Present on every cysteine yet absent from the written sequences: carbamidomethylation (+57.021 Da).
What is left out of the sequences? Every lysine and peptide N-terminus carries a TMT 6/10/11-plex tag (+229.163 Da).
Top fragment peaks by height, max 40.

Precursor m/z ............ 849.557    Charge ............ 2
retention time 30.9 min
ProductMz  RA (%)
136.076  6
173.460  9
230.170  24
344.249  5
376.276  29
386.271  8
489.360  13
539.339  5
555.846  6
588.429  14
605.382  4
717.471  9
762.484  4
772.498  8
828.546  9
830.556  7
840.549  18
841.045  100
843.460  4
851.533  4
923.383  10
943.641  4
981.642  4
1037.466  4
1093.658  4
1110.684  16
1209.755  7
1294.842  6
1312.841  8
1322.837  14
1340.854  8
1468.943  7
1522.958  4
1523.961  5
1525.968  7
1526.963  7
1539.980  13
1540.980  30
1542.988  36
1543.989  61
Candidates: {"RLQQLIEVLK": "99%"}
Chemical formula: C72[13C]8H142N18[15N]2O19
Calculated monoisotopic mass: 1697.0969 Da
Share of listed intensity explained: 55%
Backbone bonds with an ion: 7 of 9
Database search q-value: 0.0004
Organism: Homo sapiens
Precursor neutral mass: 1697.099 Da
Order not shown by the fragments: L2-Q4
Matched peaks: 376.276 -> y1, 489.360 -> y2, 588.429 -> y3, 717.471 -> y4, 830.556 -> y5, 943.641 -> y6, 1312.841 -> y9, 386.271 -> b1, 981.642 -> b6, 1110.684 -> b7, 555.846 -> b7^2, 1209.755 -> b8, 605.382 -> b8^2, 1322.837 -> b9, 1294.842 -> y9-18, 851.533 -> b5-17, 1093.658 -> b7-17, 840.549 -> parent-18^2, 841.045 -> parent-17^2, 230.170 -> intact tag

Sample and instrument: The sample material stems from Homo sapiens. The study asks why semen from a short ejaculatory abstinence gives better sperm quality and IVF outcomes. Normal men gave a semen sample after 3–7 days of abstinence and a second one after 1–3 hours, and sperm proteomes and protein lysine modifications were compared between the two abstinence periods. Conditions of this sample: material: sperm from semen; clinical group: normal. The protease used was trypsin. Note that the data were acquired on Orbitrap Fusion with HCD fragmentation.